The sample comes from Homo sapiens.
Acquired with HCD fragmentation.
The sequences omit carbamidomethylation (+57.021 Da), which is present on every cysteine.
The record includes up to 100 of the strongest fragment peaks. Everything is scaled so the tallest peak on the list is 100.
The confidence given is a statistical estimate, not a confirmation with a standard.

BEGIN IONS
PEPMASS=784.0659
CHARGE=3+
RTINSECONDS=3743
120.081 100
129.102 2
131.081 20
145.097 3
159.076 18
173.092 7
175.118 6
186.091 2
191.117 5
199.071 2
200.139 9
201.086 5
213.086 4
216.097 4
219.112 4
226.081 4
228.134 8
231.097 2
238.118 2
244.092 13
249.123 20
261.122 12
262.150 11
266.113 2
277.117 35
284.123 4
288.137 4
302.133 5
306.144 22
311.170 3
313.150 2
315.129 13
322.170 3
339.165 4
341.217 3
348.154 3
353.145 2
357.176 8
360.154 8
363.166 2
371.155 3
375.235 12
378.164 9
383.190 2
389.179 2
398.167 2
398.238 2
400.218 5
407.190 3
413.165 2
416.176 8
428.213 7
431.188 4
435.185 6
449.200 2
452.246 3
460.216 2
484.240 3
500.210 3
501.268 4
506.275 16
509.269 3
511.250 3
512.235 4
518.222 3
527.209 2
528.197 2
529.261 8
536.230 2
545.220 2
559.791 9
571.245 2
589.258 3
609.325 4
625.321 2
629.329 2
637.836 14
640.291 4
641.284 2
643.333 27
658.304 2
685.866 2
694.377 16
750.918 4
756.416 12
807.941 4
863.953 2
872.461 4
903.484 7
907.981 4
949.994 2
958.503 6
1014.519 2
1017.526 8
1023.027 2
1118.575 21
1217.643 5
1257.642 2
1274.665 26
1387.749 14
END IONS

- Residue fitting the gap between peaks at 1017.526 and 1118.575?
  The residue matching the gap of 101.049 is threonine (T), residue mass 101.048.

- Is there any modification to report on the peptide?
  No.

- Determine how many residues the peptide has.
  It contains 21 residues.

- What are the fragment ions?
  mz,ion
175.118,y1
262.150,y2
375.235,y3
506.275,y4
643.333,y5
322.170,y5^2
756.416,y6
903.484,y7
452.246,y7^2
1017.526,y8
509.269,y8^2
1118.575,y9
559.791,y9^2
1217.643,y10
609.325,y10^2
1274.665,y11
637.836,y11^2
1387.749,y12
694.377,y12^2
750.918,y13^2
807.941,y14^2
872.461,y15^2
907.981,y16^2
958.503,y17^2
1023.027,y18^2
159.076,b2
306.144,b3
435.185,b4
536.230,b5
625.321,y5-H2O
1257.642,y11-NH3
685.866,y12-NH3^2
863.953,y15-NH3^2
949.994,y17-NH3^2
1014.519,y18-NH3^2
288.137,b3-H2O
518.222,b5-H2O
589.258,b6-H2O
131.081,a2
407.190,a4
145.097,int TA-CO
173.092,int TA
191.117,int AF-CO
200.139,int NI-CO
201.086,int AE
213.086,int ET-H2O
216.097,int TN
219.112,int AF
226.081,int EN-H2O
228.134,int NI
231.097,int ET
244.092,int EN
249.123,int FE-CO
277.117,int FE
284.123,int ETA-H2O
302.133,int ETA
315.129,int AEN
339.165,int ENI-H2O
341.217,int NIL
348.154,int AFE
357.176,int ENI
360.154,int FET-H2O
363.166,int TNF
378.164,int FET
398.238,int NILG
416.176,int TAEN
428.213,int AENI
449.200,int AFET
529.261,int FIHM
120.081,imm. F

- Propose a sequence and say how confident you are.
  SAFETAENILGVTNFIHMLSR
Confidence in the match: very strong

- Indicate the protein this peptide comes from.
  FAD-dependent oxidoreductase domain-containing protein 2 (FOXRED2, Q8IWF2), residues 224 to 244.

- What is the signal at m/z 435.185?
  The ion b4 accounts for m/z 435.185: the first 4 residues (SAFE), charge 1+.